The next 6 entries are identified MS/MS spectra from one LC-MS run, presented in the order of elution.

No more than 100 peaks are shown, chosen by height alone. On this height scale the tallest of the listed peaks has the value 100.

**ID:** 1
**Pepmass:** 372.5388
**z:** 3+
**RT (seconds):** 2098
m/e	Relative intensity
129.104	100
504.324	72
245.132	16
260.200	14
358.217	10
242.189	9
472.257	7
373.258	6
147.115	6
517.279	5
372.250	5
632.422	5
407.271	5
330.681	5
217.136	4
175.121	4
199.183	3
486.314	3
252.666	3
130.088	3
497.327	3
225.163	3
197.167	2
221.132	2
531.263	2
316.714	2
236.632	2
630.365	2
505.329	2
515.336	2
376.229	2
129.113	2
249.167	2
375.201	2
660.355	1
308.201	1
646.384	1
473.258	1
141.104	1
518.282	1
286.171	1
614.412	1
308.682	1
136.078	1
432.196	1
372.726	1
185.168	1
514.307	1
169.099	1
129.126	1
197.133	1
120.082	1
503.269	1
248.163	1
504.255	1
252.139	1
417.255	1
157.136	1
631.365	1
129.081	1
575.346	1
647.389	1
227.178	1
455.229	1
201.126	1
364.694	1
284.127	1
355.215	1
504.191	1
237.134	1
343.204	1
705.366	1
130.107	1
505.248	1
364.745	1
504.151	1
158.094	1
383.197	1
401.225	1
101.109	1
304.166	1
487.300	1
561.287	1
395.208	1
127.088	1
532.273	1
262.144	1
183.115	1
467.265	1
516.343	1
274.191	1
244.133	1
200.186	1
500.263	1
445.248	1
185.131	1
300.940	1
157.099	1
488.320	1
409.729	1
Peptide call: GMKDVLPAER (highly likely, 90%)
Modified residues: none
Molecular formula: C47H82N14O15S
Residues the ladder does not order: G1-D4
Annotated peaks: 472.257: y4, 175.121: y1, 531.263: b5, 236.632: y4++, 375.201: y3, 473.258: y4 isotope, 432.196: b4, 503.269: a5, 455.229: y4-NH3, 237.134: y4++ isotope, 158.094: y1-NH3, 101.109: imm(K), 304.166: y2

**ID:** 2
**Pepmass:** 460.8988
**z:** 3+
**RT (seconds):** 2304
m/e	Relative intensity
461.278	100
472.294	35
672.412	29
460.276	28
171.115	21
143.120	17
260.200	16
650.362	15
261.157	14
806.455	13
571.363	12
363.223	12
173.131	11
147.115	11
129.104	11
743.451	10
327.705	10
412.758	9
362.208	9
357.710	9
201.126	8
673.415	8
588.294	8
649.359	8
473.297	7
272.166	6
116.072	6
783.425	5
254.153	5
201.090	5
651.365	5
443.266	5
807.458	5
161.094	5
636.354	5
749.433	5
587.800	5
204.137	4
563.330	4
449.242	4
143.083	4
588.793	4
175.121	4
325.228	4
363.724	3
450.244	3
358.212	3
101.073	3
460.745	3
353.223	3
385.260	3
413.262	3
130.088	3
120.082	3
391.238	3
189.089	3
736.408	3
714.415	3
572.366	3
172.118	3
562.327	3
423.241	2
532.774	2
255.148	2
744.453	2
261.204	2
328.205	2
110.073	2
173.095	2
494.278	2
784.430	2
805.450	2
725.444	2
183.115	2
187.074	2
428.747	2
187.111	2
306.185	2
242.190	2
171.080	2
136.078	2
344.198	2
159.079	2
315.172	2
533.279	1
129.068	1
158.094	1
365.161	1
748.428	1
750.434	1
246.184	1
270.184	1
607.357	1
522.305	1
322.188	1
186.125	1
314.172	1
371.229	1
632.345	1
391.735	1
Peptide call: STQGSHFNVTFR (highly likely, 90%)
Modified residues: none
Molecular formula: C60H89N19O19
Residues the ladder does not order: S1-T2, G4-H6
Annotated peaks: 588.294: y10-NH3++, 783.425: y6, 161.094: a2, 636.354: y5, 587.800: y10-H2O++, 588.793: y10-NH3++ isotope, 175.121: y1, 101.073: imm(Q), 120.082: imm(F), 189.089: b2, 423.241: y3, 532.774: y9++, 110.073: imm(H), 784.430: y6 isotope, 171.080: b2-H2O, 533.279: y9++ isotope, 158.094: y1-NH3, 522.305: y4, 322.188: y2
Further peaks fit a co-eluting peptide: LGVSLSGTGK (2+, m/z 459.77): 147.115: y1, 171.115: b2, 204.137: y2, 270.184: b3, 362.208: y4, 449.242: y5, 562.327: y6, 649.359: y7, 748.428: y8, 805.450: y9

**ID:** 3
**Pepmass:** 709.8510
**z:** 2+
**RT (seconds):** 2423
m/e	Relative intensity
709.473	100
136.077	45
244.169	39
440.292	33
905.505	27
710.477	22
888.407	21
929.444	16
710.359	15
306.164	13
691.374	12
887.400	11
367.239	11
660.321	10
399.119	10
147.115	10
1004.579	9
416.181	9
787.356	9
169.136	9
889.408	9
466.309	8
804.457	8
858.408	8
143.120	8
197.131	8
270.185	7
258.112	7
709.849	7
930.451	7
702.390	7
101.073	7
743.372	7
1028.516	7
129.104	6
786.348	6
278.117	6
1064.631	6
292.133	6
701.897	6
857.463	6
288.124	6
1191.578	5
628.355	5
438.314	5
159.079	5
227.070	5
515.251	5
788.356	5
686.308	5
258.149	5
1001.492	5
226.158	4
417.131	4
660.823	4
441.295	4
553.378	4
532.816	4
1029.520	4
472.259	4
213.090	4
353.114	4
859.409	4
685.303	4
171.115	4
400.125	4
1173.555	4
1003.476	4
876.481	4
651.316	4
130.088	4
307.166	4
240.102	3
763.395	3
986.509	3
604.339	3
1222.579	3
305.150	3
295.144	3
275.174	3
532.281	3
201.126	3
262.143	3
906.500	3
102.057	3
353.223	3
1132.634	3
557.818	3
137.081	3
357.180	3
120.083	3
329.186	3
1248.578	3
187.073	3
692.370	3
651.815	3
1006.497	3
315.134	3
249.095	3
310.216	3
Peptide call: VPDTTEMLAADQK (highly likely, 90%)
Modified residues: none
Molecular formula: C59H99N15O23S
Residues the ladder does not order: D3-T4, T5-L8, A9-D11
Annotated peaks: 660.321: y12++, 147.115: y1, 169.136: a2, 197.131: b2, 101.073: imm(Q), 129.104: y1-H2O, 515.251: y5-NH3, 258.149: y2-NH3, 660.823: y12++ isotope, 651.316: y12-H2O++, 130.088: y1-NH3, 1222.579: y11, 275.174: y2, 532.281: y5, 102.057: imm(E), 651.815: y12-H2O++ isotope, 1006.497: y9
Further peaks fit a co-eluting peptide: TGEQVTLSSDAALK (2+, m/z 710.38): 159.079: b2, 288.124: b3, 416.181: b4, 604.339: y6, 691.374: y7, 804.457: y8, 905.505: y9, 1004.579: y10, 1132.634: y11

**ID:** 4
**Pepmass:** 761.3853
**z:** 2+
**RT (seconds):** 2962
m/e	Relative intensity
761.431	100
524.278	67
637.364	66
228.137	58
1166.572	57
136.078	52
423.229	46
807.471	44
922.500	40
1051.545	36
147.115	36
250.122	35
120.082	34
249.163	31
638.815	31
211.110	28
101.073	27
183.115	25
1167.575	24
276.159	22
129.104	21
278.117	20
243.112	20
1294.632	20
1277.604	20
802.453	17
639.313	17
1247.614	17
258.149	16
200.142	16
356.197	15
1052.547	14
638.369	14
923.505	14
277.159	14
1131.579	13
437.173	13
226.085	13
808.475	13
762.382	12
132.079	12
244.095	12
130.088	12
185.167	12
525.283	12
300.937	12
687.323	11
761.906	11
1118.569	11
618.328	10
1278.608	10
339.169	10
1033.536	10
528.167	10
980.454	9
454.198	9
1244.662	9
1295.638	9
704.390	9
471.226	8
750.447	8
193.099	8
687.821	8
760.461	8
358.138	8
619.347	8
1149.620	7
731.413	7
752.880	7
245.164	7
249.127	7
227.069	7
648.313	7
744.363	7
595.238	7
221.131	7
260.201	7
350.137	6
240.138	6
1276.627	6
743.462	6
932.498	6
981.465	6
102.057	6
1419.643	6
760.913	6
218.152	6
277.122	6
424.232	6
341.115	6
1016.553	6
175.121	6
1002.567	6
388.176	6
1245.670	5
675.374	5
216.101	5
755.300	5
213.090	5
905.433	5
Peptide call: LNQDEDGILTFEK (almost certain, 99%)
Modified residues: none
Molecular formula: C66H104N16O25
Residues the ladder does not order: L1-N2
Annotated peaks: 524.278: y4, 637.364: y5, 228.137: b2, 1166.572: y10, 423.229: y3, 807.471: y7, 922.500: y8, 1051.545: y9, 147.115: y1, 120.082: imm(F), 638.815: y11-H2O++, 211.110: b2-NH3, 101.073: imm(Q), 1167.575: y10 isotope, 276.159: y2, 129.104: y1-H2O, 243.112: int NQ, 1294.632: y11, 1277.604: y11-NH3, 639.313: y11-H2O++ isotope, 258.149: y2-H2O, 200.142: a2, 356.197: b3, 1052.547: y9 isotope, 638.369: y5 isotope, 923.505: y8 isotope, 808.475: y7 isotope, 244.095: int QD, 130.088: y1-NH3, 525.283: y4 isotope, 1278.608: y11-NH3 isotope, 339.169: b3-NH3, 1033.536: y9-H2O, 454.198: b4-NH3, 1295.638: y11 isotope, 471.226: b4, 750.447: y6, 358.138: int NQD, 619.347: y5-H2O, 249.127: int TF, 221.131: int TF-CO, 1276.627: y11-H2O, 102.057: imm(E), 277.122: int FE, 424.232: y3 isotope, 216.101: int QD-CO, 755.300: b7-NH3

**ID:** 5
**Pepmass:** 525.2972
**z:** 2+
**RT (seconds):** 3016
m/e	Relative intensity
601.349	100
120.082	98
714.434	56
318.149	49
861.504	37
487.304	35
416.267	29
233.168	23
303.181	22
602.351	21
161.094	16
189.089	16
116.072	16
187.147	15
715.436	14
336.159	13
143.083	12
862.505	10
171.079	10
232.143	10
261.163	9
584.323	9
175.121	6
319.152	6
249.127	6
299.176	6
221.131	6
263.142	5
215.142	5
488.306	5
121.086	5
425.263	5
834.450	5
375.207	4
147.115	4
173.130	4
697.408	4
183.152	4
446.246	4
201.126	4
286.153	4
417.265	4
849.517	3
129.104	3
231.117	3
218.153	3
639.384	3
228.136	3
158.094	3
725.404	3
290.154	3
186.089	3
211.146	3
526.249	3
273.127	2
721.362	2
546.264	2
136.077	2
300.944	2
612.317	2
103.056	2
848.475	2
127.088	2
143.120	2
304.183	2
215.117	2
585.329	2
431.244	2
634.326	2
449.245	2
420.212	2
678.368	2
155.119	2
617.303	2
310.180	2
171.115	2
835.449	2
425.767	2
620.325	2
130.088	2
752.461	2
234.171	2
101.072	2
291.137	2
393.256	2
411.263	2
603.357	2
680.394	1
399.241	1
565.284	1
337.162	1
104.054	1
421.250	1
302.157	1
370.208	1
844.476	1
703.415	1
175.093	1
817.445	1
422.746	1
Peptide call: STFLNAIAGR (almost certain, 99%)
Modified residues: none
Molecular formula: C46H76N14O14
Residues the ladder does not order: S1-T2
Annotated peaks: 601.349: y6, 120.082: imm(F), 714.434: y7, 318.149: b3-H2O, 861.504: y8, 487.304: y5, 416.267: y4, 233.168: int FL-CO, 303.181: y3, 602.351: y6 isotope, 161.094: a2, 189.089: b2, 715.436: y7 isotope, 336.159: b3, 862.505: y8 isotope, 171.079: b2-H2O, 232.143: y2, 261.163: int FL, 584.323: y6-NH3, 175.121: y1, 319.152: b3-H2O isotope, 249.127: int TF, 299.176: int LNA, 221.131: int TF-CO, 488.306: y5 isotope, 121.086: imm(F) isotope, 375.207: int FLN, 697.408: y7-NH3, 446.246: int FLNA, 286.153: y3-NH3, 231.117: int TF-H2O, 228.136: int LN, 158.094: y1-NH3, 186.089: int NA, 546.264: b5-NH3, 304.183: y3 isotope, 215.117: y2-NH3, 585.329: y6-NH3 isotope, 634.326: b6, 449.245: b4, 617.303: b6-NH3, 234.171: int FL-CO isotope, 603.357: y6 2nd isotope, 399.241: y4-NH3, 337.162: b3 isotope, 421.250: a4, 844.476: y8-NH3, 422.746: y8-NH3++

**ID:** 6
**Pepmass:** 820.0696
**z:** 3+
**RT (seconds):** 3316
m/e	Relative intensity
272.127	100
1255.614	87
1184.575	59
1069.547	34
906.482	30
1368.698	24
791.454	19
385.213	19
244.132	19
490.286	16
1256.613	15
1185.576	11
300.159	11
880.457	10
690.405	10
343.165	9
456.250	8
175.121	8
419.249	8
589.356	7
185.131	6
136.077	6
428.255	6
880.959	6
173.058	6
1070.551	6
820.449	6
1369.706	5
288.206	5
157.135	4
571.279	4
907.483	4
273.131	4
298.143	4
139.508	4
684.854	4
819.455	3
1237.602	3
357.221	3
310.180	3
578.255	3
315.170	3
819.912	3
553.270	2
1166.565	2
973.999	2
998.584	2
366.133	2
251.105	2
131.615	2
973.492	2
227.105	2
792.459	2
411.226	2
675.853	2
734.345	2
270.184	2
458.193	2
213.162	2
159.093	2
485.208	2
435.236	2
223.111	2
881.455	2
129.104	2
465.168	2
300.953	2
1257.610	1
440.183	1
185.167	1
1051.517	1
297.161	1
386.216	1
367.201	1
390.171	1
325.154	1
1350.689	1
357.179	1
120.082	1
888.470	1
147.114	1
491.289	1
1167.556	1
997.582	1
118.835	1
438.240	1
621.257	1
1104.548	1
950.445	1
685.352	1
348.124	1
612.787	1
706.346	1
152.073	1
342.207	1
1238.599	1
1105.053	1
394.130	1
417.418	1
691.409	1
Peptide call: YSDFWPENRPTDADIDLIYK (highly likely, 90%)
Modified residues: none
Molecular formula: C113H160N26O36
Residues the ladder does not order: Y1-S2, P6-I18
Annotated peaks: 880.457: y15++, 136.077: imm(Y), 880.959: y15++ isotope, 310.180: y2, 973.999: y16++ isotope, 366.133: b3, 251.105: b2, 973.492: y16++, 159.093: imm(W), 223.111: a2, 881.455: y15++ 2nd isotope, 129.104: y1-H2O, 120.082: imm(F), 147.114: y1, 1104.548: y18++, 348.124: b3-H2O, 1105.053: y18++ isotope
Further peaks fit a co-eluting peptide: DGVIADYDTTVAMIR (2+, m/z 820.41): 173.058: b2, 175.121: y1, 272.127: b3, 288.206: y2, 385.213: b4, 419.249: y3, 456.250: b5, 490.286: y4, 571.279: b6, 589.356: y5, 690.405: y6, 734.345: b7, 791.454: y7, 906.482: y8, 1069.547: y9, 1184.575: y10, 1255.614: y11, 1368.698: y12

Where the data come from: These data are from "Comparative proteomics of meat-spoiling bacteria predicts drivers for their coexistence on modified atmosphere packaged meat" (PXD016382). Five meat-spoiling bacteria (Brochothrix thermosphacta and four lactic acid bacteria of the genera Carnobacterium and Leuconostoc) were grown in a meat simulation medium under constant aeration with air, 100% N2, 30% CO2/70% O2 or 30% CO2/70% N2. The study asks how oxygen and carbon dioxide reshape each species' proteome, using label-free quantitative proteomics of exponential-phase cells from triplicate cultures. Recorded for this sample: material: bacterial cells; medium: meat simulation medium; time: exponential growth phase. Digestion enzyme: trypsin. Acquired on Q Exactive HF-X with HCD.